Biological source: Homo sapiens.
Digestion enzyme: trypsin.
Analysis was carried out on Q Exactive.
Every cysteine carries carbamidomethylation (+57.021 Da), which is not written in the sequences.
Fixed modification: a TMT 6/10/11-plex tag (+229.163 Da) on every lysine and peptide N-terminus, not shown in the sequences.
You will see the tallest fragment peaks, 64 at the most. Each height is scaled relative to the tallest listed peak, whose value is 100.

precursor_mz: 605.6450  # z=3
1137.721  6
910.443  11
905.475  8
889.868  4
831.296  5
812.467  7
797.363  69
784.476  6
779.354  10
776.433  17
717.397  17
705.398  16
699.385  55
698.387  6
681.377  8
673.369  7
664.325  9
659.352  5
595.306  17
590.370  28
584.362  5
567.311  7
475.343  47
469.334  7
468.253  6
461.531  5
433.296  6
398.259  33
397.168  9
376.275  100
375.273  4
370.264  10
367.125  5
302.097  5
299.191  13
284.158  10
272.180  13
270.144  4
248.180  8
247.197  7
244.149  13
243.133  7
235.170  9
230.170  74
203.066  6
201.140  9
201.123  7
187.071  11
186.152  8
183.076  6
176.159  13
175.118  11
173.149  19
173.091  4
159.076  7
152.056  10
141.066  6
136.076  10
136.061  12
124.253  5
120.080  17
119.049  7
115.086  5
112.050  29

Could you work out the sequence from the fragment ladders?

The neutral mass of the precursor (m/z 605.6450, 3+) is 1813.913 Da.

Take water plus a proton (19.018) as the start and read the y series from the C-terminus:
y1 376.275: +357.257 = K(+229.16)
y2 475.343: +99.068 = V
y3 590.370: +115.027 = D
y4 705.398: +115.028 = D
y5 776.433: +71.035 = A
y6 905.475: +129.042 = E
Step from the last y ion to MH+: 909.45 = residues not identified by this step

Beginning at a proton (1.007), read the b ions from the N-terminus:
b1 397.168: +396.161 = S(+79.97) with the terminal +229.16
b3 595.306: +198.138 = maybe V + V
b5 797.363: +202.057 = a gap that fits D + S (order open)
b6 910.443: +113.080 = L/I

Putting the steps together: S(+79.97)[198.138][202.057]LEADDVK. This is not a full sequence. Mass does not tell L from I, so L stands for either.

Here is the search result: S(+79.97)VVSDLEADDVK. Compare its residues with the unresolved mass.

- VV: calculated 198.137, observed 198.138
- SD: calculated 202.059, observed 202.057
The whole peptide comes to 1813.912 Da, against 1813.913 measured.

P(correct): 99%
Assigned peaks: 159.08 [int. AD-CO] | 187.07 [int. AD] | 203.07 [int. SD] | 230.17 [tag ion] | 243.13 [int. LE] | 302.10 [int. ADD] | 376.28 [y1] | 397.17 [b1] | 398.26 [b2-H3PO4] | 475.34 [y2] | 567.31 [a3] | 584.36 [b4-H3PO4] | 590.37 [y3] | 595.31 [b3] | 664.33 [b4-H2O] | 699.39 [b5-H3PO4] | 705.40 [y4] | 776.43 [y5] | 779.35 [b5-H2O] | 797.36 [b5] | 812.47 [b6-H3PO4] | 905.48 [y6] | 910.44 [b6]